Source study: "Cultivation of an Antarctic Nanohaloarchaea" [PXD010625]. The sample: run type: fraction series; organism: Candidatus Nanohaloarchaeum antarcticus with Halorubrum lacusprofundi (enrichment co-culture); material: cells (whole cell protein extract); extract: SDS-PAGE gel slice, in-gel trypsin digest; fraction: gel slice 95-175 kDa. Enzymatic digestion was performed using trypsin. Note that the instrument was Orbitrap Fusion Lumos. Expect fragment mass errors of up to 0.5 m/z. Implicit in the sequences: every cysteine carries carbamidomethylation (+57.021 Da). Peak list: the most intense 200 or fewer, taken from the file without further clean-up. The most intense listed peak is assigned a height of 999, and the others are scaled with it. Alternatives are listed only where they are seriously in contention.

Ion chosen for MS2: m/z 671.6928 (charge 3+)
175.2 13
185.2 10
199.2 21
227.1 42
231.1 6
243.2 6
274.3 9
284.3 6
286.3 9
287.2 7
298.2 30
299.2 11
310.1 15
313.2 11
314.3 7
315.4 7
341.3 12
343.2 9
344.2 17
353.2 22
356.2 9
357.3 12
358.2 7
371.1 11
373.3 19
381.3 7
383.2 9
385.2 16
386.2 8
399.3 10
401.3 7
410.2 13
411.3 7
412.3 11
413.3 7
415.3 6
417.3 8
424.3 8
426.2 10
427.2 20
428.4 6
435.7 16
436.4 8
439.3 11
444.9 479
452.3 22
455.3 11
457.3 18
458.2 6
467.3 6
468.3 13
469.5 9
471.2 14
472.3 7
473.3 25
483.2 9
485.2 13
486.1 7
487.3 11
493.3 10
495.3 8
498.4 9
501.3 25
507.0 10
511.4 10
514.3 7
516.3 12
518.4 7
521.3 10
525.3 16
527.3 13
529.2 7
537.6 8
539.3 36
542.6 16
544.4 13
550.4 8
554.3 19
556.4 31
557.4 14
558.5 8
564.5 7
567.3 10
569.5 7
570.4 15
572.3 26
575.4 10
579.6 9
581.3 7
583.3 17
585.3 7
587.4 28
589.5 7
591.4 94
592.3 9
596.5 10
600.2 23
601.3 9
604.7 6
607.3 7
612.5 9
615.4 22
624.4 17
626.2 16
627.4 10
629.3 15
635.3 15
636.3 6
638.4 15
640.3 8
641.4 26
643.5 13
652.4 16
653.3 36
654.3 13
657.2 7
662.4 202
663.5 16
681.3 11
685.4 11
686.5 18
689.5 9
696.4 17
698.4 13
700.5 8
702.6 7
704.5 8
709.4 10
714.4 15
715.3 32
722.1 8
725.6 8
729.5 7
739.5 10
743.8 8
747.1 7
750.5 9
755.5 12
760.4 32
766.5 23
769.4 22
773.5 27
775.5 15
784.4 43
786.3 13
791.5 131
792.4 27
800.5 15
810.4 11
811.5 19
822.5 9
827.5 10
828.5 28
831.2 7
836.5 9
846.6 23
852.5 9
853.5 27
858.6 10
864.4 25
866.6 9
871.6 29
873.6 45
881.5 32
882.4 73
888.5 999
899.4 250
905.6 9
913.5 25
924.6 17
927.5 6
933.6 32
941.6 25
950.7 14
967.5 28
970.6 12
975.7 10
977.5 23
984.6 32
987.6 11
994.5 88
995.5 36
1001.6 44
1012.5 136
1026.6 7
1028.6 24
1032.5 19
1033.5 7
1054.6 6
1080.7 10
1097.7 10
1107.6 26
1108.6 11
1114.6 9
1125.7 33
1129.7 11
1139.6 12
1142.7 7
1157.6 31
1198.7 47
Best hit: LANGAELDDLLPEAFAVVR (confidence 0.99)
Modifications: none | Calculated monoisotopic mass: 2012.0579 Da | Mass error: -0.6 ppm | Intensity explained: 55% | Observed mass: 2012.057 Da | Order taken from the database: L1-E6, L7-D8, F15-R19
Marked peaks: 591.4: y(5), 662.4: y(6), 791.5: y(7), 888.5: y(8), 444.9: y(8)++, 1001.6: y(9), 501.3: y(9)++, 615.4: y(11)++, 556.4: b(6), 784.4: b(8), 899.4: b(9), 1012.5: b(10), 1125.7: b(11), 773.5: y(7)-H2O, 941.6: y(18)-H2O++, 539.3: b(6)-NH3, 766.5: b(8)-H2O, 882.4: b(9)-NH3, 994.5: b(10)-H2O, 1107.6: b(11)-H2O, 641.4: a(7), 557.4: b(6) 13C, 592.3: y(5) 13C, 663.5: y(6) 13C, 792.4: y(7) 13C, 1108.6: b(11)-H2O 13C